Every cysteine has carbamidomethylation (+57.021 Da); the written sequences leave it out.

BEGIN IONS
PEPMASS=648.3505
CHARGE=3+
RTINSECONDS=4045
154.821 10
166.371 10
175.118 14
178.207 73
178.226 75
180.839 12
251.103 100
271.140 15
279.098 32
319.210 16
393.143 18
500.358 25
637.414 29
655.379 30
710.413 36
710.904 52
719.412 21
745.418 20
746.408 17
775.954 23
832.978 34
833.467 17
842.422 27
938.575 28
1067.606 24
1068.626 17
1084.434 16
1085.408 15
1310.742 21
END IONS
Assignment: DYNIQK(gg)ESTLHLVLR
Match probability: 99%
Calculated monoisotopic mass: 1942.0272 Da
Precursor error: +1.3 ppm
Bonds covered: 9 of 14
Interpreted peaks: 251.10: a2, 710.90: y11-NH3^2, 710.41: y11-H2O^2, 832.98: y13^2, 279.10: b2, 655.38: y10^2, 637.41: y5, 938.58: y8, 500.36: y4, 1067.61: y9, 775.95: y12^2, 719.41: y11^2, 393.14: b3, 319.21: y5^2, 175.12: y1

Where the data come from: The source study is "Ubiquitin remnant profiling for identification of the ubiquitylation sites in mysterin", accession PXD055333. The origin of the sample is Homo sapiens. The sample: strain: HEK293T; material: cells; genotype: mysterin ATPase mutant (K2426A/K2775A) overexpression; extract: K-ε-GG ubiquitin remnant peptide enrichment. Digestion enzyme: trypsin. Acquired on Orbitrap Fusion Lumos with HCD.